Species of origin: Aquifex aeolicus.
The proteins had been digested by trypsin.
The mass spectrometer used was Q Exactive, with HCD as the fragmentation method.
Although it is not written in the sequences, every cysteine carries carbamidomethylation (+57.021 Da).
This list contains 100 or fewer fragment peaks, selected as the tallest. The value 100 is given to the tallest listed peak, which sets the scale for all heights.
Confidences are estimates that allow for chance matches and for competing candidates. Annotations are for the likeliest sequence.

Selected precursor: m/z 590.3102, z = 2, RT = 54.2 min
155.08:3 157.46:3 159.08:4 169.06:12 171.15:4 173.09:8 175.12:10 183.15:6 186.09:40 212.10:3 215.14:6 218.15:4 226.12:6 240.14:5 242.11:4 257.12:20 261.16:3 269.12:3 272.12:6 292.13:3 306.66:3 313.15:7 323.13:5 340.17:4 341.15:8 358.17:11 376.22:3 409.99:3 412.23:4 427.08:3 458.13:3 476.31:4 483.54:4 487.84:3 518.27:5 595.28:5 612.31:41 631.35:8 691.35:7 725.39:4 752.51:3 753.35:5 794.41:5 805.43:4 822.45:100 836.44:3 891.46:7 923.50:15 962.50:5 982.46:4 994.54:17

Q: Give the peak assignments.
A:
y_1 +R 175.12
y_5 612.31
y_5(2+) 306.66
y_6 +I 725.39
y_7 +P 822.45
y_8 +T 923.50
y_9 +A 994.54
b_2 +GQ 186.09
b_3 +A 257.12
b_4 +T 358.17
y_5-NH3 595.28
b_2-NH3 169.06
b_4-H2O 340.17
b_4-NH3 341.15
int. AT-H2O 155.08
int. AT 173.09
int. PN 212.10

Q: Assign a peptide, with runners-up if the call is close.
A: {"GQATPIPNPER": "99%"}